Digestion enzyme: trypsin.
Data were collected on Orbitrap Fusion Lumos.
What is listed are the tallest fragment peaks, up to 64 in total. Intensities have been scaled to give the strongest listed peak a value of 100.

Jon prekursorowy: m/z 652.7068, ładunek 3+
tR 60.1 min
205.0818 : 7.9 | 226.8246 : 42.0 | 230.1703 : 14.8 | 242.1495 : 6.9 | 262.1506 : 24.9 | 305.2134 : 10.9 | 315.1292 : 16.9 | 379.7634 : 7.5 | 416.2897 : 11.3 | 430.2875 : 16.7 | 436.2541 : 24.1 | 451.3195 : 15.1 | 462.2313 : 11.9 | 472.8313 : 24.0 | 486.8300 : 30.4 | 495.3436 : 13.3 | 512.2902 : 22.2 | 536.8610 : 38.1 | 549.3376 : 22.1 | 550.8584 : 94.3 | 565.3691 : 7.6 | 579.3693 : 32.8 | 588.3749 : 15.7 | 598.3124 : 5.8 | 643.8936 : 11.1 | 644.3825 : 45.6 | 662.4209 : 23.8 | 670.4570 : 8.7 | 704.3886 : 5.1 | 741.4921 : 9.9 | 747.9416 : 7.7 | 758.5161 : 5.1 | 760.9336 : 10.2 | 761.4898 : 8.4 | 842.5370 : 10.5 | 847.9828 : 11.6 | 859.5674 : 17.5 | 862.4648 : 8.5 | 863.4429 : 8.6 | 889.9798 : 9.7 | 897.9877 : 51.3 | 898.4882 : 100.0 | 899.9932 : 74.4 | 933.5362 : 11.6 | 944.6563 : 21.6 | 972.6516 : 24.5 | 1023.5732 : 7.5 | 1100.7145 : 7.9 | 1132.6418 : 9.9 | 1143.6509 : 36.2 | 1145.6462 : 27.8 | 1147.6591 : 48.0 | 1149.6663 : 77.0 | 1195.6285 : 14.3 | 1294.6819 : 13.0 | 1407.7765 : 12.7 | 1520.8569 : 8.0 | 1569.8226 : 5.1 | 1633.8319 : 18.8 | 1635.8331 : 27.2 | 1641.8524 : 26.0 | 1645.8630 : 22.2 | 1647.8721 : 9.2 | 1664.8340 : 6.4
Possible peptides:
  [TMTpro]-MIIVGDK[TMTpro]EAESR, probability 99%
Mods: a TMTpro tag on the N-terminus and a TMTpro tag on K7
Theoretical neutral mass: 1955.1007 Da
Error: -1.1 ppm
Explained intensity: 19%
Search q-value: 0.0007
Protein's organism: Bdellovibrio bacteriovorus
Observed mass: 1955.099 Da
Order not shown by the fragments: G5-D6, K7-E8, A9-E10, S11-R12
Peak annotations: y(2) at 262.1506, intact tag at 305.2134, b(1) at 436.2541, y(4) at 462.2313, y(6)²⁺ at 512.2902, b(2) at 549.3376, y(8)²⁺ at 598.3124, b(3) at 662.4209, y(10)²⁺ at 704.3886, b(8)²⁺ at 747.9416, y(11)²⁺ at 760.9336, b(4) at 761.4898, b(10)²⁺ at 847.9828, b(6) at 933.5362, y(6) at 1023.5732, y(8) at 1195.6285, y(9) at 1294.6819, y(10) at 1407.7765, y(11) at 1520.8569